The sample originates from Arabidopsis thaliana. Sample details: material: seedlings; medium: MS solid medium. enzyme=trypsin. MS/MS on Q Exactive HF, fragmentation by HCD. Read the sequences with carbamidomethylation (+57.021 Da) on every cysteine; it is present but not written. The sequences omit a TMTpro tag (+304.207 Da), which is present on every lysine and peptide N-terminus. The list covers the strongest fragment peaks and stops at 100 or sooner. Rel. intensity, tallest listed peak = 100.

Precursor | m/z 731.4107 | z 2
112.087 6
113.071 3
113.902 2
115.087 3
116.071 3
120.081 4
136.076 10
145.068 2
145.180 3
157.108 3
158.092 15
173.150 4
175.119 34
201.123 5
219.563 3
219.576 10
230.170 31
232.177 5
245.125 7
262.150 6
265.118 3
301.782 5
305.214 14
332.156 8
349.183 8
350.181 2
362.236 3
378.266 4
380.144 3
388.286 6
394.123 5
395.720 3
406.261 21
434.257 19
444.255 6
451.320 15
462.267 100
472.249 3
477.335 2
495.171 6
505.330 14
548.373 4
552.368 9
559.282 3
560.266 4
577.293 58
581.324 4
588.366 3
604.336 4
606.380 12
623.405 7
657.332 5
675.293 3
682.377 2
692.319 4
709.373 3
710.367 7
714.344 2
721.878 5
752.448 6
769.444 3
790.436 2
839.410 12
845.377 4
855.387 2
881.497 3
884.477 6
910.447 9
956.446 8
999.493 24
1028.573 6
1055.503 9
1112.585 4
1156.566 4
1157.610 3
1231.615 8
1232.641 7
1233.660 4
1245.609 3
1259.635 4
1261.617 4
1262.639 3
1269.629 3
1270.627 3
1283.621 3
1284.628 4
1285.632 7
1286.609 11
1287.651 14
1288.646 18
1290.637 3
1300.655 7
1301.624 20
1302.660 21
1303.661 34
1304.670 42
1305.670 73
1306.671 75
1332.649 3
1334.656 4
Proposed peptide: EFEEATK
Confidence: strong, 90%
Modifications: only the fixed ones | Molecular formula: C53[13C]14H106N10[15N]4O21 | Calculated monoisotopic mass: 1460.8008 Da | Error: +4.1 ppm | Matched intensity: 14% | Observed mass: 1460.807 Da | Order not fixed by the main ion series: none
Fragment ions:
* 120.081 = immonium F
* 305.214 = intact tag
* 406.261 = a1
* 434.257 = b1
* 451.320 = y1
* 552.368 = y2
* 581.324 = b2
* 606.380 = y3-NH3
* 623.405 = y3
* 682.377 = a3
* 710.367 = b3
* 752.448 = y4
* 839.410 = b4
* 881.497 = y5
* 910.447 = b5
Likely co-fragmented peptide: TVTYDDLSSR, charge 2, m/z 730.88; its peaks: y1 175.119, y2 262.150, y3 349.183, y4 462.267, b2 505.330, y5 577.293, y6 692.319, b4 769.444, y7 855.387, b6 999.493, y9 1055.503, b7 1112.585